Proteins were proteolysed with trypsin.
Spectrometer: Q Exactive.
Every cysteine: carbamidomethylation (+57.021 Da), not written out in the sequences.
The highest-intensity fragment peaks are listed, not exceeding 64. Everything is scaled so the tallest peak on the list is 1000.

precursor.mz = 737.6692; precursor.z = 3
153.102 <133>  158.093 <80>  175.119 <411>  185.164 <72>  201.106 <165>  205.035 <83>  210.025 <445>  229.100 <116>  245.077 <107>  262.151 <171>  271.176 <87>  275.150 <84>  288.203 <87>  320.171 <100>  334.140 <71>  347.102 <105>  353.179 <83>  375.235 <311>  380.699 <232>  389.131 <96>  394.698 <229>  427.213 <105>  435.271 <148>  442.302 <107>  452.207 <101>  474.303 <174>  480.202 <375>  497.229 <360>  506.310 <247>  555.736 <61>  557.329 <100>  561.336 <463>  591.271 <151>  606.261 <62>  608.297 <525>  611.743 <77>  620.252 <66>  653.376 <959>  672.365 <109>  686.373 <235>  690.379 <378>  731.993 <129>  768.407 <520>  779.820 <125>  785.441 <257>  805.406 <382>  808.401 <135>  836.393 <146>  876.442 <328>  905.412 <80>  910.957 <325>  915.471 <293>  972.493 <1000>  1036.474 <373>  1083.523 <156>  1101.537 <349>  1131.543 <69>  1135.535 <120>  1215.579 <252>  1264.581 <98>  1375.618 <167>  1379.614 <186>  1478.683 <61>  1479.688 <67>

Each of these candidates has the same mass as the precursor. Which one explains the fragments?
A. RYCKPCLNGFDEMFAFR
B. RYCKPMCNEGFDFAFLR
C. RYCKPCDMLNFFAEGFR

Answer: B
The number of matched b and y ions is 5 for A, 19 for B and 5 for C.

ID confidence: firm
Peak identities: 158.09 y1-NH3, 175.12 y1, 201.11 PM-CO internal, 229.10 PM internal, 271.18 y2-NH3, 288.20 y2, 320.17 b2, 334.14 EGF internal, 353.18 b5 2+, 389.13 PMC internal, 435.27 y3, 452.21 a3, 480.20 b3, 506.31 y4, 555.74 b8 2+, 591.27 b4-NH3, 608.30 b4, 611.74 b9-NH3 2+, 620.25 b9 2+, 653.38 y5, 731.99 prec-NH3 3+, 768.41 y6, 779.82 b12 2+, 808.40 a6, 836.39 b6, 915.47 y7, 972.49 y8, 1083.52 y9-H2O, 1101.54 y9, 1215.58 y10, 1375.62 y11